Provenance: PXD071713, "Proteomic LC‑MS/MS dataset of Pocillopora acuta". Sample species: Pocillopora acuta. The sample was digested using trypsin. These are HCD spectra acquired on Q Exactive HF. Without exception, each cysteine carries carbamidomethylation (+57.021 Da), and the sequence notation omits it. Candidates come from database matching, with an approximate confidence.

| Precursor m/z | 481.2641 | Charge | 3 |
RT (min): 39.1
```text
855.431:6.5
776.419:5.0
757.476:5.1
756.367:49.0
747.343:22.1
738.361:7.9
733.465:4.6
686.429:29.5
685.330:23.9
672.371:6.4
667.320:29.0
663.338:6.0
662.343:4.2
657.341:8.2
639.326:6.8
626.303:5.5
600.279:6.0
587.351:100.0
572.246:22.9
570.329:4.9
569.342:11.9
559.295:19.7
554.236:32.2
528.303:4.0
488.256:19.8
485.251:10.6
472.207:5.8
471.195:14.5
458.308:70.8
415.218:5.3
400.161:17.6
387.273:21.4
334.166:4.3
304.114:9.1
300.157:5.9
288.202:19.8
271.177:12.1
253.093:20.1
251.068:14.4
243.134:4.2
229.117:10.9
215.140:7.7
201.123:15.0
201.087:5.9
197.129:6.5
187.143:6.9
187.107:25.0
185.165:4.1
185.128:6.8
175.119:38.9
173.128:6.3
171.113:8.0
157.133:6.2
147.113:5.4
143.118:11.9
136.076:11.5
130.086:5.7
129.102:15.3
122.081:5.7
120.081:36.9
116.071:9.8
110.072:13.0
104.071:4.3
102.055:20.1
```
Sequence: DHFATLAVEAVLR (very high)
Elemental formula: C65H104N18O19; Calculated mass: 1440.7725 Da; Mass error: -1.4 ppm; Bond coverage: 11 of 12; Observed mass: 1440.770 Da
Interpreted peaks:
```text
855.431:6.5 "b8"
776.419:5.0 "?"
757.476:5.1 "?"
756.367:49.0 "b7"
747.343:22.1 "?"
738.361:7.9 "b7-H2O"
733.465:4.6 "?"
686.429:29.5 "?"
685.330:23.9 "b6"
672.371:6.4 "?"
667.320:29.0 "b6-H2O"
663.338:6.0 "?"
662.343:4.2 "?"
657.341:8.2 "?"
639.326:6.8 "?"
626.303:5.5 "?"
600.279:6.0 "?"
587.351:100.0 "y5"
572.246:22.9 "b5"
570.329:4.9 "y5-NH3"
569.342:11.9 "y5-H2O"
559.295:19.7 "?"
554.236:32.2 "b5-H2O"
528.303:4.0 "?"
488.256:19.8 "?"
485.251:10.6 "?"
472.207:5.8 "?"
471.195:14.5 "b4"
458.308:70.8 "y4"
415.218:5.3 "?"
400.161:17.6 "b3"
387.273:21.4 "y3"
334.166:4.3 "b6-H2O++"
304.114:9.1 "?"
300.157:5.9 "int. AVE"
288.202:19.8 "y2"
271.177:12.1 "y2-NH3"
253.093:20.1 "b2"
251.068:14.4 "?"
243.134:4.2 "?"
229.117:10.9 "int. VE"
215.140:7.7 "int. TL"
201.123:15.0 "int. VE-CO"
201.087:5.9 "int. EA"
197.129:6.5 "int. TL-H2O"
187.143:6.9 "int. TL-CO"
187.107:25.0 "?"
185.165:4.1 "?"
185.128:6.8 "int. LA"
175.119:38.9 "y1"
173.128:6.3 "?"
171.113:8.0 "int. AV"
157.133:6.2 "int. LA-CO"
147.113:5.4 "?"
143.118:11.9 "int. AV-CO"
136.076:11.5 "?"
130.086:5.7 "?"
129.102:15.3 "?"
122.081:5.7 "?"
120.081:36.9 "imm F"
116.071:9.8 "?"
110.072:13.0 "imm H"
104.071:4.3 "?"
102.055:20.1 "imm E"
```